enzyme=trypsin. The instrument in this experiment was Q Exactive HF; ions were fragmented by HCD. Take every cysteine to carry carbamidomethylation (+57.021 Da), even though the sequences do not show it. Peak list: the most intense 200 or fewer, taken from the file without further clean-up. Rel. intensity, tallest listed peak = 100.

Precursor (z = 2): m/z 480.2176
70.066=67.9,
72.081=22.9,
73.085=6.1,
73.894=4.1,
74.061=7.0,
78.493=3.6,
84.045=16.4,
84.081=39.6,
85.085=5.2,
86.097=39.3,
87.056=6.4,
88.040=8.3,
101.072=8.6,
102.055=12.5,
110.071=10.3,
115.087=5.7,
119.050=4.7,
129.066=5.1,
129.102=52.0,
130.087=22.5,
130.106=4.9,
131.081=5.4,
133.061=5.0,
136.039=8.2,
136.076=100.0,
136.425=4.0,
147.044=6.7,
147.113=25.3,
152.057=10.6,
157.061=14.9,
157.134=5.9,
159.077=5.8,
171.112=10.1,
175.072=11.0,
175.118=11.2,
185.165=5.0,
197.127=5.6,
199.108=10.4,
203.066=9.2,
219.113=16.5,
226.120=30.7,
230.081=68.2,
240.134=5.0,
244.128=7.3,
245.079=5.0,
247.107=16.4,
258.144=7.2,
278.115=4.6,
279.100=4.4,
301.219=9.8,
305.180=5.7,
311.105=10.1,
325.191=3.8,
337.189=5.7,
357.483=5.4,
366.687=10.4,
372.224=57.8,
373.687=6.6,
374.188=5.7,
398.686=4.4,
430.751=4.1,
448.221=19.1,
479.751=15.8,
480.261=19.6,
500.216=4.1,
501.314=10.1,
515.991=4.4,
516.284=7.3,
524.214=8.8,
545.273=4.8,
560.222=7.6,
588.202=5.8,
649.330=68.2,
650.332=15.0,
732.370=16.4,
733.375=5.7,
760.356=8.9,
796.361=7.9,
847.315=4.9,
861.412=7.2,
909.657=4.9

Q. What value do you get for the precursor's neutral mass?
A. 958.421 Da, i.e. (m/z − 1.00728) × 2.

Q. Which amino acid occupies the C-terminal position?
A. Residue: lysine (K).

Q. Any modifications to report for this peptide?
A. Yes, record oxidation on M2.

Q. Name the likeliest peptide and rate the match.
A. YM(+15.99)GGYPQK (good, 95%)

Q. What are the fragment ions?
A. 136.076 = imm(Y), 649.330 = y6, 70.066 = imm(P), 372.224 = y3, 129.102 = y1-18, 84.081 = imm(K-17), 147.113 = y1, 130.087 = y1-17, 448.221 = p-64^2, 732.370 = y7-64, 247.107 = b2-64, 84.045 = imm(Q-17), 650.332 = y6+i, 366.687 = y7-64^2, 311.105 = b2, 524.214 = b5-64, 101.072 = imm(Q), 796.361 = y7, 258.144 = y2-17, 733.375 = y7-64+i, 85.085 = imm(K-17)+i, 130.106 = y1-18+i, 278.115 = int(GGY), 398.686 = y7^2

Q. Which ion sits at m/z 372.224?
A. The ion y3 accounts for m/z 372.224: the last 3 residues (PQK), charge 1+.

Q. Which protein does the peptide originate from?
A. Maltodextrin phosphorylase (malP, D8DWT3), residues 333 to 340.

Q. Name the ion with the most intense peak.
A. For m/z 136.076, the assignment is imm(Y): the immonium ion of tyrosine.